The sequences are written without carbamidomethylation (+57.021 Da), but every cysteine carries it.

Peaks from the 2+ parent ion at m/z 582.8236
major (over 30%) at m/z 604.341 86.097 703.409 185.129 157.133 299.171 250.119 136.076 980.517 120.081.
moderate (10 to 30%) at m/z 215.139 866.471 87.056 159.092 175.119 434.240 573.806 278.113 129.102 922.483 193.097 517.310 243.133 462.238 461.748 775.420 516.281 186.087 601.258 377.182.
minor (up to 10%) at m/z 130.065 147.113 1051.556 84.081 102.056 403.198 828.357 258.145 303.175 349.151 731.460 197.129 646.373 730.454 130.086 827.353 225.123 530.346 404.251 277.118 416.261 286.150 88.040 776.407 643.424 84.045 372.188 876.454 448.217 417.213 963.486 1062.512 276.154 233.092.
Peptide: LANYVSTLQR (99%)
Chemical formula: C51H85N15O16; Intensity explained: 70%; Protein: Ferritin (NEMVEDRAFT_v1g208427, A7S8I5); Specificity: one end was not made by the enzyme; Residues whose order the peaks leave open: none
What each peak is: immonium Q-NH3 84.05; immonium L/I 86.10; immonium N 87.06; immonium Y 136.08; a2 157.13; y1 175.12; b2 185.13; int. AN 186.09; int. TL-H2O 197.13; int. TL 215.14; int. NY-CO 250.12; int. NY 278.11; y2-NH3 286.15; b3 299.17; y2 303.18; int. ANY 349.15; int. NYV 377.18; y3 416.26; a4 434.24; int. ANYV 448.22; b4 462.24; y4 517.31; y5 604.34; y6 703.41; y7 866.47; y8-NH3 963.49; y8 980.52; y9 1051.56

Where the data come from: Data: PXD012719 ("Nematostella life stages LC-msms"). The sample analysed here came from Nematostella vectensis. Protease for the digest: trypsin. Run on Q Exactive, fragmented with HCD.